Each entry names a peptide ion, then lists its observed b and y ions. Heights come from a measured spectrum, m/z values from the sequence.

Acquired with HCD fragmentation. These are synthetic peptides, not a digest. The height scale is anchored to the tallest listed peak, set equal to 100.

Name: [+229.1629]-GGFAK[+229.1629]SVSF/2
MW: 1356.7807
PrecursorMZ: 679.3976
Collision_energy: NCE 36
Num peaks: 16
166.086 5 y1
253.118 7 y2
287.192 17 b1
344.213 19 b2
460.292 45 b5^2
491.282 37 b3
503.808 100 b6^2
553.342 77 b7^2
562.319 41 b4
596.858 54 b8^2
796.477 22 y5
867.514 19 y6
919.577 10 b5
1006.609 5 b6
1014.582 7 y7
1071.604 12 y8

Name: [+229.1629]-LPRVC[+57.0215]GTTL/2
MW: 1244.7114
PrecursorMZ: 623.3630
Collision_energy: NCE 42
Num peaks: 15
132.102 17 y1
233.150 37 y2
343.254 100 b1
348.242 4 b4^2
428.257 5 b5^2
456.768 6 b6^2
507.292 9 b7^2
551.249 3 y5
557.816 13 b8^2
596.408 2 b3
695.477 2 b4
806.419 2 y7
903.472 57 y8
912.529 3 b6
1013.576 2 b7

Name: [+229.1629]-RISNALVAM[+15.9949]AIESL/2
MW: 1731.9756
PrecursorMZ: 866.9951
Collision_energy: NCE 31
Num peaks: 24
132.102 10 y1
219.134 16 y2
348.177 6 y3
386.271 3 b1
461.261 2 y4
492.314 18 b7^2
499.355 1 b2
527.832 35 b8^2
586.387 1 b3
601.350 76 b9^2
636.868 100 b10^2
693.410 39 b11^2
700.430 3 b4
750.370 2 y7
757.932 49 b12^2
771.467 5 b5
801.448 16 b13^2
884.552 12 b6
983.620 18 b7
1054.657 12 b8
1201.693 4 b9
1272.730 7 b10
1385.814 3 b11
1514.856 1 b12

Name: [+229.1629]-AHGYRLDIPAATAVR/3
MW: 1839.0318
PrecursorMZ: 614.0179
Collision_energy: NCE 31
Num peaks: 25
175.119 27 y1
301.207 6 b1
343.203 9 y7^2
407.730 10 b5^2
438.266 3 b2
446.272 1 y4
464.272 2 b6^2
495.288 2 b3
517.309 3 y5
521.785 100 b7^2
578.327 15 b8^2
588.346 5 y6
626.854 2 b9^2
658.351 2 b4
662.372 7 b10^2
685.399 31 y7
697.891 7 b11^2
701.894 3 y13^2
748.415 9 b12^2
770.423 7 y14^2
783.933 11 b13^2
798.483 26 y8
833.467 6 b14^2
913.510 2 y9
1026.594 4 y10

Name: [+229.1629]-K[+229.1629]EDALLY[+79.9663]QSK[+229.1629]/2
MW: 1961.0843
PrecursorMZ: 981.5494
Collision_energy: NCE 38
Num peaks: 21
376.276 42 y1
463.308 37 y2
508.313 4 b5^2
564.855 6 b6^2
587.428 32 b1
591.366 20 y3
686.370 3 b7^2
716.471 18 b2
750.399 5 b8^2
831.498 100 b3
834.396 16 y4
902.535 24 b4
947.480 15 y5
1015.619 30 b5
1060.564 9 y6
1128.703 25 b6
1131.601 36 y7
1246.628 7 y8
1371.733 4 b7
1375.671 4 y9
1499.791 6 b8